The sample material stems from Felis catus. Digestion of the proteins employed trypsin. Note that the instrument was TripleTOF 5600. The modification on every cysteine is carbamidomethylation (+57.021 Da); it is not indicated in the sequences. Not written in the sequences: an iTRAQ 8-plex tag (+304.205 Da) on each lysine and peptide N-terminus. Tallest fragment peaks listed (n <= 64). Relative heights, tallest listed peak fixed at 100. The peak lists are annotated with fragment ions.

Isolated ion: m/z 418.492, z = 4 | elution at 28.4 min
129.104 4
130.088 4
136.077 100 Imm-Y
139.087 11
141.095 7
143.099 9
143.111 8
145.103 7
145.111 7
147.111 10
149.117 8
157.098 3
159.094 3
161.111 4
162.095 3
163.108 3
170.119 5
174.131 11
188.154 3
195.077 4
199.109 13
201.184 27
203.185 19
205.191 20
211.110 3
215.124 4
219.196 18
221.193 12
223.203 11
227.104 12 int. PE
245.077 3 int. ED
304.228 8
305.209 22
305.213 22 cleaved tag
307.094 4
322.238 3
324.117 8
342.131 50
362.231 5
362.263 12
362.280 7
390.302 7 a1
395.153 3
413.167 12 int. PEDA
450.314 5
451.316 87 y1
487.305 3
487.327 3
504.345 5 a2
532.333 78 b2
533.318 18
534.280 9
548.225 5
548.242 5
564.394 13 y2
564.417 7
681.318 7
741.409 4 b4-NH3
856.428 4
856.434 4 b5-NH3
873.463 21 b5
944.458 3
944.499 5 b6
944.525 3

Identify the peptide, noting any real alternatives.
LNPEDAYIK
Confidence in the match: 0.99

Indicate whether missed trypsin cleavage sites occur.
Zero.

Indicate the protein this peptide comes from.
Interferon induced protein with tetratricopeptide repeats 1 (IFIT1, A0ABI7WC01), residues 226 to 234.

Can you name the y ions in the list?
y1 and y2.

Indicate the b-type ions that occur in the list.
b2, b5 and b6.